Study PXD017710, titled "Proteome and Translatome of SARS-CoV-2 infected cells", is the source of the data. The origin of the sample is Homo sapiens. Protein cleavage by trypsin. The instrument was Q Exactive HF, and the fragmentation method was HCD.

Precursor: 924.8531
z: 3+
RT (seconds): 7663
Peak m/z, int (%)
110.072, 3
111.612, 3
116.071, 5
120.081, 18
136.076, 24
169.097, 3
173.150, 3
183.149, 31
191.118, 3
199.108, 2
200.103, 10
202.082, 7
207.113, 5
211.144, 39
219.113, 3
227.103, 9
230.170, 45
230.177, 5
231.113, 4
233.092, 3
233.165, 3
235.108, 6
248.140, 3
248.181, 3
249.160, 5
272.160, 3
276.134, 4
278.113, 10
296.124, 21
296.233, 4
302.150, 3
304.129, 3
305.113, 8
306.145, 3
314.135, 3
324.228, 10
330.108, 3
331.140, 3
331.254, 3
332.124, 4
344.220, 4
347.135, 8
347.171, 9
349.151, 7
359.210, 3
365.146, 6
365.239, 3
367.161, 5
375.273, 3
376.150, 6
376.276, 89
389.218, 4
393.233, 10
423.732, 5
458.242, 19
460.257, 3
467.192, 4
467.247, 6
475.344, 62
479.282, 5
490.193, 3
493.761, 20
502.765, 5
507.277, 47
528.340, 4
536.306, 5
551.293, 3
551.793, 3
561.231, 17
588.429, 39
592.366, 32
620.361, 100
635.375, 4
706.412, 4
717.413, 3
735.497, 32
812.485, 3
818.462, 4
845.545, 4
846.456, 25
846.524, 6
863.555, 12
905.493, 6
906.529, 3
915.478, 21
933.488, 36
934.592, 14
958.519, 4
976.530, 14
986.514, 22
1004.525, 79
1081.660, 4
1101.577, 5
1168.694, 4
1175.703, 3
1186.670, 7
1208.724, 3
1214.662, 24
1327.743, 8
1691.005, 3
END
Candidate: [TMT6plex]-YNLPESAPLIYNSFAQFLVK[TMT6plex] (confidence 99%)
Chemical formula: C127[13C]8H204N26[15N]2O34; Theoretical neutral mass: 2771.5304 Da; Precursor mass error: +2.6 ppm; Backbone bonds with an ion: 18 of 19; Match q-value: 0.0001
Annotation: 376.28 is y1, 475.34 is y2, 588.43 is y3, 735.50 is y4, 863.56 is y5, 934.59 is y6, 1081.66 is y7, 1168.69 is y8, 393.23 is b1, 507.28 is b2, 620.36 is b3, 717.41 is b4, 846.46 is b5, 933.49 is b6, 1004.53 is b7, 1101.58 is b8, 1214.66 is b9, 1327.74 is b10, 846.52 is y5-NH3, 915.48 is b6-H2O, 986.51 is b7-H2O, 365.24 is a1, 479.28 is a2, 592.37 is a3, 818.46 is a5, 905.49 is a6, 976.53 is a7, 1186.67 is a9, 169.10 is int AP, 183.15 is int LP-CO, 191.12 is int FA-CO, 199.11 is int PE-CO, 200.10 is int AQ, 202.08 is int NS, 207.11 is int SF-CO, 211.14 is int LP, 219.11 is int FA, 227.10 is int PE, 235.11 is int SF, 248.14 is int QF-CO, 276.13 is int QF, 278.11 is int YN, 296.12 is int PES-H2O, 306.15 is int SFA, 314.14 is int PES, 324.23 is int PLI, 331.14 is int NSF-H2O, 347.14 is int YNS-H2O, 347.17 is int FAQ, 349.15 is int NSF, 365.15 is int YNS, 389.22 is int QFL, 460.26 is int AQFL, 120.08 is immonium F, 136.08 is immonium Y, 230.17 is intact tag